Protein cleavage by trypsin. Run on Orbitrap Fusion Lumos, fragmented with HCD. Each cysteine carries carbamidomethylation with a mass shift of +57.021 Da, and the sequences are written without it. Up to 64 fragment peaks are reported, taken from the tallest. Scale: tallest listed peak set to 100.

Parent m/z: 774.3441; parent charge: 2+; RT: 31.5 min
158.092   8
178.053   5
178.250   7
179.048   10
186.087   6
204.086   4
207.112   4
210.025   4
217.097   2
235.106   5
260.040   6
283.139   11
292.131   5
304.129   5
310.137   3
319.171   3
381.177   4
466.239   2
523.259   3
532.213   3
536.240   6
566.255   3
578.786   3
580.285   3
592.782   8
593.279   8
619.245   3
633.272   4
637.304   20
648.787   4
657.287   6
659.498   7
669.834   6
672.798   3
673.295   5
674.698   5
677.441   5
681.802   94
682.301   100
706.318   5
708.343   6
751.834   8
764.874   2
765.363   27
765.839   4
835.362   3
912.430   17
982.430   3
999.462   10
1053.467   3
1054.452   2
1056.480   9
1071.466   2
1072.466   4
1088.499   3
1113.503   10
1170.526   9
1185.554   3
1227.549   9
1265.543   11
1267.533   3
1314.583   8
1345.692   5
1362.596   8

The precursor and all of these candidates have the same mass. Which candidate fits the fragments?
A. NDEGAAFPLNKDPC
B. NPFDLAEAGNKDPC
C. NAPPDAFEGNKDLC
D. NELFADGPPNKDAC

Answer: C

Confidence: almost certain
Fragment annotation: 158.092 (a2), 179.048 (y1), 186.087 (b2), 283.139 (b3), 292.131 (y2), 310.137 (int(PPD)), 381.177 (int(APPD)), 566.255 (b6), 633.272 (y11++), 657.287 (int(PPDAFE)), 672.798 (y12-H2O++), 673.295 (y12-NH3++), 681.802 (y12++), 682.301 (y12++ 13C), 706.318 (y6), 835.362 (y7), 982.430 (y8), 1053.467 (y9), 1265.543 (y11), 1362.596 (y12)